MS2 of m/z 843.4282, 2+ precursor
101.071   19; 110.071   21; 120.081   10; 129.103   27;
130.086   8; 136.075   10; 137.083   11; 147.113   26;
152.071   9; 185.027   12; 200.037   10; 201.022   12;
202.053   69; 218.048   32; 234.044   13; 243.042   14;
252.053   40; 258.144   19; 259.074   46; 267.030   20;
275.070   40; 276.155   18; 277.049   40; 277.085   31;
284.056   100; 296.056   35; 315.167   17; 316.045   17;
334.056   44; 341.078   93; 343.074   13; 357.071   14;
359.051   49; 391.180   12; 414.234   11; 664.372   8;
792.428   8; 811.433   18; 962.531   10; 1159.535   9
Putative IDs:
#1 VSQVLHQAVM[+15.9949]SVDEK: very strong, 99%
Formula: C71H120N20O25S; Matched intensity: 21%; Bond coverage: 9 of 14; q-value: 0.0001; Protein match: Alpha-1-antitrypsin precursor (serpina1, Q5SPJ4); Measured neutral mass: 1684.842 Da; Stretches of unproven order: V1-Q3, A8-V9, M10-V12
Peak labels:
129.103  y1-H2O
147.113  y1
110.071  imm H
101.071  imm Q
258.144  y2-H2O
276.155  y2
315.167  b3
391.180  y3
414.234  b4
962.531  b9
1159.535  y10
130.086  y1-NH3
664.372  b6
792.428  b7

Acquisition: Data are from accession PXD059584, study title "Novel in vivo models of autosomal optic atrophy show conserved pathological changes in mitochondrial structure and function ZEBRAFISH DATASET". Sampled organism(s): Danio rerio. Experimental condition: material: larval heads. The digestion used trypsin. The mass spectrometer used for acquisition was Q Exactive. Where isotope peaks gave a fragment's charge, it was converted to its singly charged m/z.